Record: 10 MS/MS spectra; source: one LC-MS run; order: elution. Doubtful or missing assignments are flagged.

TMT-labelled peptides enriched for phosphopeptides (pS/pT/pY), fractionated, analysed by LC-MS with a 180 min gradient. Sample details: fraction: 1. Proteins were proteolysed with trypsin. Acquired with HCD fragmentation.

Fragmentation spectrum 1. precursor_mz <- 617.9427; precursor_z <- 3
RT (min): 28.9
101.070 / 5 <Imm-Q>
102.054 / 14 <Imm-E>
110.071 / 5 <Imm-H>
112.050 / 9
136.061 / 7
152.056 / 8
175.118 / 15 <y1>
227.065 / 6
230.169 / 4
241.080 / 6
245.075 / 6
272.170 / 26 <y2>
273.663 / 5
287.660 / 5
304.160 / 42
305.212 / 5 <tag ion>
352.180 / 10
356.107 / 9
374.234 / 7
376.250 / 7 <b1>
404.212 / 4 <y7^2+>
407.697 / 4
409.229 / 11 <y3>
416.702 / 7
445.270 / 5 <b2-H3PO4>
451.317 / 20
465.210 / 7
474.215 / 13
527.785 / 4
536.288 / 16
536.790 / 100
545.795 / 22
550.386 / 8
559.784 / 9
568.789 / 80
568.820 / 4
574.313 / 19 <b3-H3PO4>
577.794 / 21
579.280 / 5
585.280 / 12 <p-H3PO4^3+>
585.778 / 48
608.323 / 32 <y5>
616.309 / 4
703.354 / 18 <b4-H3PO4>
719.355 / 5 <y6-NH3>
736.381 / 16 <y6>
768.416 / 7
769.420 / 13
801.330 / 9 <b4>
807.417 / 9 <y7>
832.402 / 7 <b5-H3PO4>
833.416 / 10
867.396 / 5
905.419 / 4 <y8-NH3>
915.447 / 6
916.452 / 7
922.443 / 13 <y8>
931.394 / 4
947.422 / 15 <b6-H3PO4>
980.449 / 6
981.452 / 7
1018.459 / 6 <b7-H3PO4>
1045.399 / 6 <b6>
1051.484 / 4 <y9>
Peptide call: (tmtpro)-AS(ph)EEEDAQAQHPR
Estimated probability: 0.98
Molecular formula: C66[13C]7H116N21[15N]2O31P
Calculated mass: 1850.8121 Da
Share of listed intensity explained: 32%
Order taken from the database: S2-E4, A9-Q10

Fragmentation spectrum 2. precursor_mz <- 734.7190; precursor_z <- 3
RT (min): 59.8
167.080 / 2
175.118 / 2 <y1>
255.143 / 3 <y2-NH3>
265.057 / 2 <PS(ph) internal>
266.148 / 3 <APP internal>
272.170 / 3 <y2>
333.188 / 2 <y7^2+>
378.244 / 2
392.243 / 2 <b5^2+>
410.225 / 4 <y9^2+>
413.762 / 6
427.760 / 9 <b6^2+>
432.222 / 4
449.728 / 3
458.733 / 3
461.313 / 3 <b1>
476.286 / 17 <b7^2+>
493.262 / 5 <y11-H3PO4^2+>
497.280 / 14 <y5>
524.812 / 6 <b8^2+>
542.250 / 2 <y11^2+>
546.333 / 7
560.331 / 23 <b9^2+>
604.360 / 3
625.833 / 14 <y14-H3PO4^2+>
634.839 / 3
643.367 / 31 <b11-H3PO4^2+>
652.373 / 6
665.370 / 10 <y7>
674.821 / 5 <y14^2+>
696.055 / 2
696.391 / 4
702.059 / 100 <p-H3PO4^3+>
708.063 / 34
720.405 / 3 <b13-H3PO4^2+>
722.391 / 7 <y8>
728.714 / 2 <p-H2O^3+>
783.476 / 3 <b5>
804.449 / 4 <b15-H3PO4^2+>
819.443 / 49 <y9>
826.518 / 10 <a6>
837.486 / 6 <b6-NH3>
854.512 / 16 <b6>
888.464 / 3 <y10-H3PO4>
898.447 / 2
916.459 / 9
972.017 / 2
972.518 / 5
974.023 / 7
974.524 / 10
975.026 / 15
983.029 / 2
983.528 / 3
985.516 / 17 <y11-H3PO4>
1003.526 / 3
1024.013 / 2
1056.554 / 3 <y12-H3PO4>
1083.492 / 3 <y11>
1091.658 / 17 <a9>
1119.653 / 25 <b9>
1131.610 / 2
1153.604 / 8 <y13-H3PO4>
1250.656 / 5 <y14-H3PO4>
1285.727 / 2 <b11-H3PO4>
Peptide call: (tmtpro)-RPGPAAPPAPS(ph)PGPAPGAPR
Estimated probability: 0.99
Molecular formula: C89[13C]7H154N27[15N]2O28P
Calculated mass: 2201.1431 Da
Share of listed intensity explained: 75%
Order taken from the database: P2-A5, P10-S11, P14-A15, P16-A18

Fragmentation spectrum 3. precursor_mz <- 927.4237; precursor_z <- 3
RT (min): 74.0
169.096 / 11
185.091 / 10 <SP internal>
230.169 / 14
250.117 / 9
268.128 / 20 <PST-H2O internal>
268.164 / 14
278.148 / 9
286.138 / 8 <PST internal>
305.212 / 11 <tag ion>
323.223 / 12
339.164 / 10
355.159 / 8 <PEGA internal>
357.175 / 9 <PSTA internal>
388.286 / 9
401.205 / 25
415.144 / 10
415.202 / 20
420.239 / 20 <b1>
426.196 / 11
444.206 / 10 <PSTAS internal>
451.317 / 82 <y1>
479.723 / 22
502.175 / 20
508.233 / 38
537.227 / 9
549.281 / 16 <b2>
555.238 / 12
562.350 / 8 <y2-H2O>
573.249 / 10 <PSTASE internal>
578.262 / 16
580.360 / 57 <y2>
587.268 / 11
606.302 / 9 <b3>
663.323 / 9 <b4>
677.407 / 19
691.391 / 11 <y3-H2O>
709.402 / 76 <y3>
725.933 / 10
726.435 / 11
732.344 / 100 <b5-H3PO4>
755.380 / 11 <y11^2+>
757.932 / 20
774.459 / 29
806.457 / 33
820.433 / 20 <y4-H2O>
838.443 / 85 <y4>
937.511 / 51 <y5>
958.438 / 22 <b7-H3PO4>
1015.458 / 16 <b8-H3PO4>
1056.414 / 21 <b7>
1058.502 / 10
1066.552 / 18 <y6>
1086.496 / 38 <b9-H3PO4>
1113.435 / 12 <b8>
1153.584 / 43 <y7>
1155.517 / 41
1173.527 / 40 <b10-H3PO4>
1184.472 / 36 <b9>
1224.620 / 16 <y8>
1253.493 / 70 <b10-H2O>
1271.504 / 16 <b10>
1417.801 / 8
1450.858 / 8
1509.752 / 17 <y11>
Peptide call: (tmtpro)-DEGGS(ph)PEGASPSTASEVEEEK(tmtpro)
Estimated probability: 0.99
Molecular formula: C99[13C]14H181N24[15N]4O50P
Calculated mass: 2779.2570 Da
Share of listed intensity explained: 68%
Order taken from the database: S5-E7, P11-T13

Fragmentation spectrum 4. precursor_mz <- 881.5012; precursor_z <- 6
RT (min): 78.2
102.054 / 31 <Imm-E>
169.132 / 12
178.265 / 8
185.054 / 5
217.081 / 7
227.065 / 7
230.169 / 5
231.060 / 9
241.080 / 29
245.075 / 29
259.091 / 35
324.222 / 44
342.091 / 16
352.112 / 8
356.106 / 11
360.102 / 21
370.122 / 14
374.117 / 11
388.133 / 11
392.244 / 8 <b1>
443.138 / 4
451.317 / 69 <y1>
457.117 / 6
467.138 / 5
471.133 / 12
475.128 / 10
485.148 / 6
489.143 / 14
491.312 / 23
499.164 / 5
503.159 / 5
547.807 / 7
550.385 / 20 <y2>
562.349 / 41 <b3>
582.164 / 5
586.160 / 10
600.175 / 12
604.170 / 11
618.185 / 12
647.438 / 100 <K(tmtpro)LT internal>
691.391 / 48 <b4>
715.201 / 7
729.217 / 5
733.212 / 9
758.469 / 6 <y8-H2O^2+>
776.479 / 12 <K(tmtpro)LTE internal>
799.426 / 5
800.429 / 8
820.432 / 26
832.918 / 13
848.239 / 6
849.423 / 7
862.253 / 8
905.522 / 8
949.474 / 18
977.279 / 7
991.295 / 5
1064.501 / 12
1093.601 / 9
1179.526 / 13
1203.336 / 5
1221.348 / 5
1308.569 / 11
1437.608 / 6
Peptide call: (tmtpro)-SLGEVNFTATAEALQSPELC(cam)GNK(tmtpro)LTEVPALVHK(tmtpro)DTVVK(tmtpro) picked at isotope +1
Estimated probability: 0.45
Other possibilities: (tmtpro)-SLGEVN(deam)FTATAEALQSPELC(cam)GNK(tmtpro)LTEVPALVHK(tmtpro)DTVVK(tmtpro), 0.05
A deamidated peptide is hard to tell from a heavier isotope of the unmodified one.

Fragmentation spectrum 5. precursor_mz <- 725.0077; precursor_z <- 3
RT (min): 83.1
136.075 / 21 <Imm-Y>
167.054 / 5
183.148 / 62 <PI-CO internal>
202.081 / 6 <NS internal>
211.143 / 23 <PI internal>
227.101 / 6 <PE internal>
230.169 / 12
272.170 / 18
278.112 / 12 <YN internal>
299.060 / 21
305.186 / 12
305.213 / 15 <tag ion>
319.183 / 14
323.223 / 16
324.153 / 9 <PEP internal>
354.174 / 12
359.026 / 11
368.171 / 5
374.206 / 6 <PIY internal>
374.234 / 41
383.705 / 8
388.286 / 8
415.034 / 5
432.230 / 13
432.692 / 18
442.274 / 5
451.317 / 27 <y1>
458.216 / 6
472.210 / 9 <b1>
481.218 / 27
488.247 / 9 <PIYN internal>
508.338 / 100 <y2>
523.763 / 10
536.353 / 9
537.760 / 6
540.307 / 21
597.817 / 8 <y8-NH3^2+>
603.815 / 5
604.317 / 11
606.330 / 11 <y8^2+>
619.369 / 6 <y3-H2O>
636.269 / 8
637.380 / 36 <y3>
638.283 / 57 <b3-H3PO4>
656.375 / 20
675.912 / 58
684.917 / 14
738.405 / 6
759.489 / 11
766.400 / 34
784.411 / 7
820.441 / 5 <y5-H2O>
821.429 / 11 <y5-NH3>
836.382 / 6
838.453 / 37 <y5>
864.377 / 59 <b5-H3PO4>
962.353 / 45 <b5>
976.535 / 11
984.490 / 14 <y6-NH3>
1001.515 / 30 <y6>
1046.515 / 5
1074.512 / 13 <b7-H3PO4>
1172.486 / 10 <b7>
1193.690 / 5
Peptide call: (tmtpro)-S(ph)PS(ph)PEPIYNSEGK(tmtpro)
Estimated probability: 0.99
Molecular formula: C77[13C]14H145N17[15N]4O35P2
Calculated mass: 2172.0038 Da
Share of listed intensity explained: 56%
Order taken from the database: P2-E5, P6-I7, N9-S10

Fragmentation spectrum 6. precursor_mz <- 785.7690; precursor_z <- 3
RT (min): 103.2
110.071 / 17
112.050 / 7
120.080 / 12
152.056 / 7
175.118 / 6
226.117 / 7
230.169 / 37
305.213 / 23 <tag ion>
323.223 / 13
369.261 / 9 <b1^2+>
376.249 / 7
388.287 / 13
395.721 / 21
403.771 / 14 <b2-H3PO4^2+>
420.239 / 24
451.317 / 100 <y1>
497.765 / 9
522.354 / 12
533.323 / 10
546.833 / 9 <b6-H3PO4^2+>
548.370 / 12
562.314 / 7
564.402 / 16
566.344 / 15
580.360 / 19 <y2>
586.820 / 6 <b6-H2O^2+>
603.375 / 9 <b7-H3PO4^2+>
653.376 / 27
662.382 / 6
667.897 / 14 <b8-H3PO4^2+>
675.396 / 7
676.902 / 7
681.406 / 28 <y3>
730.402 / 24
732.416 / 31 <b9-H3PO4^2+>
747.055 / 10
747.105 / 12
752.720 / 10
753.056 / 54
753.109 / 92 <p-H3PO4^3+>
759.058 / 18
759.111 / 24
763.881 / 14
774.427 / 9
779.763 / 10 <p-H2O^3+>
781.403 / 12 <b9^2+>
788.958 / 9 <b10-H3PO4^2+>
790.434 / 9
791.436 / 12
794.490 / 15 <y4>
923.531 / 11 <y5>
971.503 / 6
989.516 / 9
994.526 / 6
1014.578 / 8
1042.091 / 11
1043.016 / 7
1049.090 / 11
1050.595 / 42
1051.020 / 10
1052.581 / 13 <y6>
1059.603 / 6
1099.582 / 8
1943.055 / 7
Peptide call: (tmtpro)-K(tmtpro)S(ph)GGATIEELTEK(tmtpro)
Estimated probability: 0.90
Other possibilities: (tmtpro)-K(tmtpro)SGGAT(ph)IEELTEK(tmtpro), 0.10
The peaks do not settle the modification site.
Molecular formula: C81[13C]21H175N18[15N]6O35P
Calculated mass: 2354.2916 Da
Share of listed intensity explained: 40%
Order taken from the database: S2-I7

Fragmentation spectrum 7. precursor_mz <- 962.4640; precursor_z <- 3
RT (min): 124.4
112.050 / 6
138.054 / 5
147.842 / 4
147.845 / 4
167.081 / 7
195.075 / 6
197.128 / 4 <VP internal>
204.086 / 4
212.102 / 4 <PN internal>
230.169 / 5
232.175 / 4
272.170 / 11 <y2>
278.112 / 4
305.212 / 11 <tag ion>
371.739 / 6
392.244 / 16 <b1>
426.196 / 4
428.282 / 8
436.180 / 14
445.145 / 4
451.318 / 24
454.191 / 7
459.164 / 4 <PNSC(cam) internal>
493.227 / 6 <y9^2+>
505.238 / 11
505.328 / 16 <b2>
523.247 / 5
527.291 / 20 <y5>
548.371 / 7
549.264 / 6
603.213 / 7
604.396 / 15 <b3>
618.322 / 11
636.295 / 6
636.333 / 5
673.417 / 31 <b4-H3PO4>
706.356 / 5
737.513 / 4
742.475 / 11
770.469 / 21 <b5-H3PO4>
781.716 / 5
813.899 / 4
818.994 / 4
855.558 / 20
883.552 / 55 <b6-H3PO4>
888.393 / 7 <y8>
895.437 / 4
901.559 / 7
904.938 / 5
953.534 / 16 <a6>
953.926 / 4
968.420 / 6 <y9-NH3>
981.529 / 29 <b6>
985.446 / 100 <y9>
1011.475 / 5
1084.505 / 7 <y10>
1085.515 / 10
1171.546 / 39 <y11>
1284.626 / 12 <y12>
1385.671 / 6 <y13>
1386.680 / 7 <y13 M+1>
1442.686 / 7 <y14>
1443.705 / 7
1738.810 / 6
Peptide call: (tmtpro)-SLVS(ph)PIPS(ph)PTGTISVPNSC(cam)PASPR
Estimated probability: 0.90
Other possibilities: (tmtpro)-SLVS(ph)PIPSPT(ph)GTISVPNSC(cam)PASPR, 0.05
The peaks do not settle the modification site.
Molecular formula: C112[13C]7H200N30[15N]2O44P2S
Calculated mass: 2884.3768 Da
Share of listed intensity explained: 62%
Order taken from the database: S4-I6, P7-T10, N17-C19, P20-S22, P23-R24

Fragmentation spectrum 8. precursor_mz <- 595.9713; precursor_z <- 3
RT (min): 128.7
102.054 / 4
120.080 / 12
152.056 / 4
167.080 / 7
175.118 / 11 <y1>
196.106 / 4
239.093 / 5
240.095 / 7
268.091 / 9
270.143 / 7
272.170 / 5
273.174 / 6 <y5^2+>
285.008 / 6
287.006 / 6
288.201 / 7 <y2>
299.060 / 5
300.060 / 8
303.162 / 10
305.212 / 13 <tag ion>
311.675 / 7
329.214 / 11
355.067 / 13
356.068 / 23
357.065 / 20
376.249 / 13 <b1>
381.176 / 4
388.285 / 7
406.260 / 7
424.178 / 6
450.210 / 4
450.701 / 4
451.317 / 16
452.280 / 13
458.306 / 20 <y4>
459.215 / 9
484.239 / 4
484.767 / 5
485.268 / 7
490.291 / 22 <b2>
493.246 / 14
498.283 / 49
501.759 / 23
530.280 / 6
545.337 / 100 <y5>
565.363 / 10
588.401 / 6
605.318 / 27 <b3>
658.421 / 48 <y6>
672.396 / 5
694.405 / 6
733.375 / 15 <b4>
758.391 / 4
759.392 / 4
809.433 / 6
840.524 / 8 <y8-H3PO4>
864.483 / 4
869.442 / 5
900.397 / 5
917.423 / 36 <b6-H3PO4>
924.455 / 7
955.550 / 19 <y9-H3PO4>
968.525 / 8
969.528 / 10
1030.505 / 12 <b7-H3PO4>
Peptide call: (tmtpro)-ANDQDS(ph)LISGILR
Estimated probability: 0.99
Molecular formula: C66[13C]7H126N19[15N]2O28P
Calculated mass: 1784.8994 Da
Share of listed intensity explained: 45%
Order taken from the database: D5-L7, G10-I11

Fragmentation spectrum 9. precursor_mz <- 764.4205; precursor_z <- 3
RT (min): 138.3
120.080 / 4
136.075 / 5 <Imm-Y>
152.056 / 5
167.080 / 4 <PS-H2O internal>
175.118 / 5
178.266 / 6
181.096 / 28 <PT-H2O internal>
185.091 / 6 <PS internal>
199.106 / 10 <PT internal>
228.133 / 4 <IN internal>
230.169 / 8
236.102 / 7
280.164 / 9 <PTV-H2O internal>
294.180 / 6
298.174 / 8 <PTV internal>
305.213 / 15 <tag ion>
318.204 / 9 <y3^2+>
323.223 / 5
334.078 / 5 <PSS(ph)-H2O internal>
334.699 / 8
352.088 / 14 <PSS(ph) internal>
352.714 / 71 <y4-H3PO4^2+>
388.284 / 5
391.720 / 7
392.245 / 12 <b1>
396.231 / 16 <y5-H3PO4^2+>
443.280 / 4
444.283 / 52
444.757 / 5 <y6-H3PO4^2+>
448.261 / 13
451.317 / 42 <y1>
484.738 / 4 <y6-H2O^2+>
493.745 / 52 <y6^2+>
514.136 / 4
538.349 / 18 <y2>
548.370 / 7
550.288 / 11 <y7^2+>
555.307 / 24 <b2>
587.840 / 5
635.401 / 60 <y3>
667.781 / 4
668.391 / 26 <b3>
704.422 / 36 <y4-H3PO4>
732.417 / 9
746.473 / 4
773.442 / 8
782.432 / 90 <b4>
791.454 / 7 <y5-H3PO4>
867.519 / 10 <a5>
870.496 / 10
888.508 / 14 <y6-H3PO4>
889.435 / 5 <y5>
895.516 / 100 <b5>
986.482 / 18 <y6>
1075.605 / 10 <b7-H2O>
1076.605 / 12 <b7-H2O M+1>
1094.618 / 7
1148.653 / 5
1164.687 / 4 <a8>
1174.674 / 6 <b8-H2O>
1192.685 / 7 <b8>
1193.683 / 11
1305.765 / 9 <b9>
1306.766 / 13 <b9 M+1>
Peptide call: (tmtpro)-SYINLPTVLPSS(ph)PSK(tmtpro)
Estimated probability: 0.95
Molecular formula: C89[13C]14H170N19[15N]4O32P
Calculated mass: 2290.2471 Da
Share of listed intensity explained: 79%
Order taken from the database: P6-V8, S11-S12

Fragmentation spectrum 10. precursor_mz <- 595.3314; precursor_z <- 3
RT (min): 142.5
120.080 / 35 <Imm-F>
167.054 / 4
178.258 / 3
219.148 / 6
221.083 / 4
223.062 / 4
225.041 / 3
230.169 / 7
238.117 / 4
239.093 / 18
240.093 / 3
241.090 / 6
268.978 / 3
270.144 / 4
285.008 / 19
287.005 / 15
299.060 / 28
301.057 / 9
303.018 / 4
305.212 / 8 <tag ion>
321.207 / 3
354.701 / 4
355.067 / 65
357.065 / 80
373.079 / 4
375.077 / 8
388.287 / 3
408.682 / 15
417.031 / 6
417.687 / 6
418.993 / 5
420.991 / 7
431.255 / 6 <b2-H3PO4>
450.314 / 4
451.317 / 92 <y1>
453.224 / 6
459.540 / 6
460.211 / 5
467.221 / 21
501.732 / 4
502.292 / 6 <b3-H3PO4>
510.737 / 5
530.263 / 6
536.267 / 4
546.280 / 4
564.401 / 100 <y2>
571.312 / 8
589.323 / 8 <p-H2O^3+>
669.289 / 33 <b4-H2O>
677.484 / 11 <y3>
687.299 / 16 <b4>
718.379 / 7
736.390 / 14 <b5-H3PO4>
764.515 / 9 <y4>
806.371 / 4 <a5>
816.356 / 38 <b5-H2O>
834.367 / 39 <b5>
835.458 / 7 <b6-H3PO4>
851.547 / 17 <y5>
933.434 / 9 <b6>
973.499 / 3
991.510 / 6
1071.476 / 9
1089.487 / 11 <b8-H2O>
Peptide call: (tmtpro)-GS(ph)ASFVSSLLK(tmtpro)
Estimated probability: 0.95
Molecular formula: C65[13C]14H133N14[15N]4O25P
Calculated mass: 1782.9778 Da
Share of listed intensity explained: 51%
Order taken from the database: G1-S4